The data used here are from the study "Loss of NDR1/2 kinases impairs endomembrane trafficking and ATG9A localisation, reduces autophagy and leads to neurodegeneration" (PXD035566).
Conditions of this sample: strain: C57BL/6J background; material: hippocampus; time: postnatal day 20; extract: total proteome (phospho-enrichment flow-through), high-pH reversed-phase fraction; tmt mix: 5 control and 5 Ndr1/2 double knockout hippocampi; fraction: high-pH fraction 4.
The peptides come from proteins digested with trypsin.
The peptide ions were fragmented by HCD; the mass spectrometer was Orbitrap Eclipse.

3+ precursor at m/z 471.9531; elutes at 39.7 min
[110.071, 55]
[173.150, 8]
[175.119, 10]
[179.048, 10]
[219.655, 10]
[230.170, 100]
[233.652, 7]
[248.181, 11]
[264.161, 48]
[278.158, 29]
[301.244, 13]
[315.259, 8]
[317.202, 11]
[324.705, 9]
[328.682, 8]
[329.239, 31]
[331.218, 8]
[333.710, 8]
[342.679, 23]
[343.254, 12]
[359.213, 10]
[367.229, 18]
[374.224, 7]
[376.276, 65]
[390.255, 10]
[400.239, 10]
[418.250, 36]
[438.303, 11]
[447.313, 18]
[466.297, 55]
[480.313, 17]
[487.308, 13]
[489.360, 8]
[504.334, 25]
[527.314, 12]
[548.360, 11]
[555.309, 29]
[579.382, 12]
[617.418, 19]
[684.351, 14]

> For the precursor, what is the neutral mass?
A neutral mass of 1412.837 Da follows from (m/z − 1.00728) × 3.

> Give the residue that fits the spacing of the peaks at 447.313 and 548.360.
It works out to 101.047, which fits threonine (T) (residue mass 101.048).

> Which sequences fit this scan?
* [+229.1629]-VHISEATAK[+229.1629]	good

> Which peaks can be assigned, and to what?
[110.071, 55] immonium H
[173.150, 8] unassigned
[175.119, 10] unassigned
[179.048, 10] unassigned
[219.655, 10] unassigned
[230.170, 100] cleaved tag
[233.652, 7] b2^2+
[248.181, 11] unassigned
[264.161, 48] unassigned
[278.158, 29] unassigned
[301.244, 13] a1
[315.259, 8] unassigned
[317.202, 11] unassigned
[324.705, 9] b4-18^2+
[328.682, 8] unassigned
[329.239, 31] b1
[331.218, 8] unassigned
[333.710, 8] b4^2+
[342.679, 23] unassigned
[343.254, 12] unassigned
[359.213, 10] unassigned
[367.229, 18] unassigned
[374.224, 7] unassigned
[376.276, 65] y1
[390.255, 10] unassigned
[400.239, 10] unassigned
[418.250, 36] unassigned
[438.303, 11] a2
[447.313, 18] y2
[466.297, 55] b2
[480.313, 17] unassigned
[487.308, 13] unassigned
[489.360, 8] unassigned
[504.334, 25] unassigned
[527.314, 12] unassigned
[548.360, 11] y3
[555.309, 29] unassigned
[579.382, 12] b3
[617.418, 19] unassigned
[684.351, 14] unassigned

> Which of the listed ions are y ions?
y1, y2 and y3.

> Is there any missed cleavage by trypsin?
It has none.

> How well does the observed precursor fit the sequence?
Error -1.3 ppm vs. calculated m/z 471.9537.